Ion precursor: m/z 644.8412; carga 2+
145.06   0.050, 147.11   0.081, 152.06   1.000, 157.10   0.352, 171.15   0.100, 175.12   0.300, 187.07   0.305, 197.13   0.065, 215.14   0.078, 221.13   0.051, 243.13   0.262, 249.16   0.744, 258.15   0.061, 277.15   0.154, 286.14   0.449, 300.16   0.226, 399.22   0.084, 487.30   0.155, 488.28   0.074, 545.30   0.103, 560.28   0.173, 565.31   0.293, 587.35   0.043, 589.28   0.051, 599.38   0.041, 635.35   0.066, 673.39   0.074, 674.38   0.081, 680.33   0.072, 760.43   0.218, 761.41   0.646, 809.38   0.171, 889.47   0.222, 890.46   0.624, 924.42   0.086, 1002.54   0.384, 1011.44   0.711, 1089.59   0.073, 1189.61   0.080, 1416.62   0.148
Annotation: 175.12 y1+ | 488.28 y4+ | 587.35 y5+ | 674.38 y6+ | 761.41 y7+ | 890.46 y8+ | 1189.61 y11+ | 157.10 b2+ | 286.14 b3+ | 399.22 b4+ | 258.15 a3+ | 300.16 internal-GEL
Leading candidate: VGELESSVALQ(deam)R
Match confidence: 90%
Chemical formula: C54H93N15O21; Mass error: +0.6 ppm; Backbone bonds with an ion: 9 of 11; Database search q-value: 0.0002; Protein match: AMPK1_CBM domain-containing protein (CELE_F46H5.7, H2L049); Species: Caenorhabditis elegans; Residues the ladder does not order: A9-Q11

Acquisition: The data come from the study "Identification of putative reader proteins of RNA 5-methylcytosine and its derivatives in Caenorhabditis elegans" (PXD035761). Organism(s): Caenorhabditis elegans. Whole-worm lysate pulldown with biotinylated modified RNA baits; TCEP reduction, iodoacetamide alkylation, Lys-C/trypsin digestion, C18 desalting; nano RP-LC (50 cm EASY-Spray C18, 4 h gradient) on Q Exactive, DDA top-15 HCD; MaxQuant, iBAQ. The proteins underwent trypsin digestion. Data were collected on Q Exactive. Note that fragments of known charge are reported as if singly charged.